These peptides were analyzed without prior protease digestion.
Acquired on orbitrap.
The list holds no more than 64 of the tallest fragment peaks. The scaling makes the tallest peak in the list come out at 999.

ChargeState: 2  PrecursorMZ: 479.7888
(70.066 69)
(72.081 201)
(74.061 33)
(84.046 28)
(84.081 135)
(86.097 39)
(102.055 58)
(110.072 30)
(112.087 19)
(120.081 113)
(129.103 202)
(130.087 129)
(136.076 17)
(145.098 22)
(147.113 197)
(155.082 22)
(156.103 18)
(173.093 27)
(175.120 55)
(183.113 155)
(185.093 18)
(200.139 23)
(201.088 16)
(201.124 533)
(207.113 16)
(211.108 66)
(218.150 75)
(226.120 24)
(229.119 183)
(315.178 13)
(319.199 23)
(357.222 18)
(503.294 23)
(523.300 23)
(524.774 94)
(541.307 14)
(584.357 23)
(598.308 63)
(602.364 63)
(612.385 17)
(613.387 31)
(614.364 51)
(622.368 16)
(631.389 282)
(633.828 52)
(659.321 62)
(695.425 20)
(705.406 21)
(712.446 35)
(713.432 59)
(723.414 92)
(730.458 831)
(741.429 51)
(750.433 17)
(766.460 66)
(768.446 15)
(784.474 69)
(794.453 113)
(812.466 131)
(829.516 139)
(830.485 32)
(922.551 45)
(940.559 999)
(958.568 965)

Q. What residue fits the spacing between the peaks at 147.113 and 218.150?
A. The gap amounts to 71.037; the matching residue is alanine (A) at residue mass 71.037.

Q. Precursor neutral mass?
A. 957.563 Da, from (m/z − 1.00728) × 2.

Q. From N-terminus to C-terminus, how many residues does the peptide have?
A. It contains 9 residues.

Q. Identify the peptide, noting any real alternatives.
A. EVVGRVTAK, probability 99%

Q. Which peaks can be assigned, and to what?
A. imm V at 72.081, imm T at 74.061, imm E-H2O at 84.046, imm K-NH3 at 84.081, a(1) at 102.055, imm R-NH3 at 112.087, y(1)-H2O at 129.103, y(1)-NH3 at 130.087, internal TA-CO at 145.098, y(1) at 147.113, internal TA-H2O at 155.082, internal TA at 173.093, y(2)-H2O at 200.139, a(2) at 201.124, b(2)-H2O at 211.108, y(2) at 218.150, b(2) at 229.119, y(3) at 319.199, y(7)-NH3^2+ at 357.222, b(5)-H2O at 523.300, b(5) at 541.307, y(6)-H2O at 613.387, y(6)-NH3 at 614.364, b(6)-H2O at 622.368, y(6) at 631.389, y(7)-H2O at 712.446, y(7)-NH3 at 713.432, b(7)-H2O at 723.414, y(7) at 730.458, b(7) at 741.429, a(8) at 784.474, b(8)-H2O at 794.453, b(8) at 812.466, precursor at 958.568

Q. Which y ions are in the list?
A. y1, y2, y3, y6 and y7.

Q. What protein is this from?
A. Replication protein A 14 kDa subunit (RPA3, P35244), residues 68 to 76.

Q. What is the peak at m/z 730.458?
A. The ion y(7) gives the peak at m/z 730.458; it corresponds to the last 7 residues (VGRVTAK), charge 1+.

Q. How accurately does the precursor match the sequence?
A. A theoretical m/z of 479.7876 puts the error at +2.4 ppm.